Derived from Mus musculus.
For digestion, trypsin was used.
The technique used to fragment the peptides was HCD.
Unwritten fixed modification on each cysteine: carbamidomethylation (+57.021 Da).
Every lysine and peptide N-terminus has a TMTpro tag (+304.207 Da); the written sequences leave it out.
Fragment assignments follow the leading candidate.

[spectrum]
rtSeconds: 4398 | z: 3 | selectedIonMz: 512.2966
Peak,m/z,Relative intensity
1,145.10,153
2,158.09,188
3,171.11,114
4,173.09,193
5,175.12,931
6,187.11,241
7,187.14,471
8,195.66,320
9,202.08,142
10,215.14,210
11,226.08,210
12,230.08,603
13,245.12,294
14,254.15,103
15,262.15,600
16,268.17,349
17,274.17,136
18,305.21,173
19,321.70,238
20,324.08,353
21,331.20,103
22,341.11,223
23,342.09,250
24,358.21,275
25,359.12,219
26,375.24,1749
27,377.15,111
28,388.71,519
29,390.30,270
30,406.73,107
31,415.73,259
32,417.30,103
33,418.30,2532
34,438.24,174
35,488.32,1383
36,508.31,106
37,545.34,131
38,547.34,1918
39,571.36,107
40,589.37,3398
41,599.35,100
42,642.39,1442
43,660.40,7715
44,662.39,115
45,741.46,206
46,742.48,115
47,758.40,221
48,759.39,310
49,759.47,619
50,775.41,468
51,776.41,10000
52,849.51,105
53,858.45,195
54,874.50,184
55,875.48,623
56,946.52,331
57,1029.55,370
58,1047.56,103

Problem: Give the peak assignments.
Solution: [(175.12, "y(1)"), (262.15, "y(2)"), (375.24, "y(3)"), (488.32, "y(4)"), (589.37, "y(5)"), (660.40, "y(6)"), (759.47, "y(7)"), (874.50, "y(8)"), (418.30, "b(1)"), (547.34, "b(2)"), (776.41, "b(4)"), (875.48, "b(5)"), (946.52, "b(6)"), (1047.56, "b(7)"), (158.09, "y(1)-NH3"), (245.12, "y(2)-NH3"), (358.21, "y(3)-NH3"), (571.36, "y(5)-H2O"), (642.39, "y(6)-H2O"), (321.70, "y(6)-H2O²⁺"), (741.46, "y(7)-H2O"), (758.40, "b(4)-H2O"), (759.39, "b(4)-NH3"), (858.45, "b(5)-NH3"), (1029.55, "b(7)-H2O"), (390.30, "a(1)"), (145.10, "internal-AT-CO"), (171.11, "internal-VA"), (173.09, "internal-AT"), (187.14, "internal-TI-CO"), (202.08, "internal-ND-CO"), (215.14, "internal-TI"), (230.08, "internal-ND"), (341.11, "internal-END-H2O"), (359.12, "internal-END"), (305.21, "tag ion")]

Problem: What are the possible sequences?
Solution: IENDVATILSR, secure, 99%

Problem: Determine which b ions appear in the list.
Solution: b1, b2, b4, b5, b6 and b7.